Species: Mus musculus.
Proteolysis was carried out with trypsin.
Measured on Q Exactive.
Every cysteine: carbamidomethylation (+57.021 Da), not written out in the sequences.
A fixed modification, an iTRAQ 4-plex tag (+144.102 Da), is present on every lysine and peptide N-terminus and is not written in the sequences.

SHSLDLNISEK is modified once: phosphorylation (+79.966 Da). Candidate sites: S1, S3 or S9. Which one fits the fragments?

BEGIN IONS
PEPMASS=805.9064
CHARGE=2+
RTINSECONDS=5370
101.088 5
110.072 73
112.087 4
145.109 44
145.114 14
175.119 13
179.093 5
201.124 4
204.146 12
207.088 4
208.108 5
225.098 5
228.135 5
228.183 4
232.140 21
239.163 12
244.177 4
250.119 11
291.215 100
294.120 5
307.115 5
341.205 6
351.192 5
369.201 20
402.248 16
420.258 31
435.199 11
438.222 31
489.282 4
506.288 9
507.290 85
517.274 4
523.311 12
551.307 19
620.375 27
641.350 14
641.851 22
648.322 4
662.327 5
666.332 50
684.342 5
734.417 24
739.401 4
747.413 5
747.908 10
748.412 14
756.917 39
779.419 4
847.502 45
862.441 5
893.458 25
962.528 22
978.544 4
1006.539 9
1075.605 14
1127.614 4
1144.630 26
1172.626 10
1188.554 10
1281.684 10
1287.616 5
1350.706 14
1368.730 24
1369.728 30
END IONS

Take b1 at 232.140 and b2 at 369.201: this evidence fits S3 and not S1. Judged by y3 at 507.290, y4 at 620.375 and y6 at 847.502, the fit is to S3 and not to S9. S3 is the modified position, so the peptide reads SHS[+79.9663]LDLNISEK.

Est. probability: 0.99
Peak identities:
291.22 y1
420.26 y2
507.29 y3
620.38 y4
734.42 y5
847.50 y6
962.53 y7
1075.61 y8
232.14 b1
369.20 b2
402.25 y2-H2O
489.28 y3-H2O
1144.63 y9-H3PO4
1281.68 y10-H3PO4
641.35 y10-H3PO4^2+
351.19 b2-H2O
438.22 b3-H3PO4
551.31 b4-H3PO4
666.33 b5-H3PO4
779.42 b6-H3PO4
893.46 b7-H3PO4
1006.54 b8-H3PO4
204.15 a1
341.21 a2
756.92 precursor-H3PO4^2+
201.12 int(IS)
228.14 int(LN)
110.07 imm H
145.11 intact tag
641.85 y10-H3PO4^2+ M+1